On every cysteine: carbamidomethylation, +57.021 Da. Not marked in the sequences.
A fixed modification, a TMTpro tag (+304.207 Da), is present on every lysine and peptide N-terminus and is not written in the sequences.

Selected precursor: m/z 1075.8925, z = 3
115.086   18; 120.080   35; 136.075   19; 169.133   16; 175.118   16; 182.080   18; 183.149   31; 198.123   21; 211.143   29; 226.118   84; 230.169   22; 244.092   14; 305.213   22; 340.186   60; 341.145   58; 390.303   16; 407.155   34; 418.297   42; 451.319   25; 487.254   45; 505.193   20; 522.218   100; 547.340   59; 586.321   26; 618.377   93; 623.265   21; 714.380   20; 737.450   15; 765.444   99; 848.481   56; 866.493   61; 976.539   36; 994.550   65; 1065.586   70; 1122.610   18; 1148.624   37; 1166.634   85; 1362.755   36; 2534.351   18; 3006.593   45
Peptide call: LEAFTQATPVPLEFVQQAQSLTPQDY (0.90)
Mods: only the fixed ones
Formula: C141[13C]7H226N32[15N]2O46
Precursor mass error: -0.3 ppm
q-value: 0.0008
From protein: Protein PRRC1 (Prrc1, Q3UPH1)
Residues: 358-383
Taxon: Mus musculus
Order not shown by the fragments: P9-V10, P11-L21, P23-D25
Ion assignments: {"120.080": "immonium F", "136.075": "immonium Y", "182.080": "y1", "183.149": "int. PL-28", "198.123": "int. PQ-28", "211.143": "int. PL", "226.118": "int. PQ", "244.092": "int. QD", "305.213": "cleaved tag", "340.186": "int. PLE", "341.145": "int. PQD", "390.303": "a1", "407.155": "y3-18", "418.297": "b1", "487.254": "int. PLEF", "505.193": "y4-17", "522.218": "y4", "547.340": "b2", "586.321": "int. PLEFV", "618.377": "b3", "623.265": "y5", "714.380": "int. PLEFVQ", "737.450": "a4", "765.444": "b4", "848.481": "b5-18", "866.493": "b5", "976.539": "b6-18", "994.550": "b6", "1065.586": "b7", "1148.624": "b8-18", "1166.634": "b8", "1362.755": "b10"}

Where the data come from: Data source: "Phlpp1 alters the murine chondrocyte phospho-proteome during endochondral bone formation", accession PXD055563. The analysed material came from Mus musculus. Sample details: material: chondrocytes; extract: total protein (unenriched); fraction: 10. Enzyme: trypsin. Recorded on Orbitrap Fusion Lumos.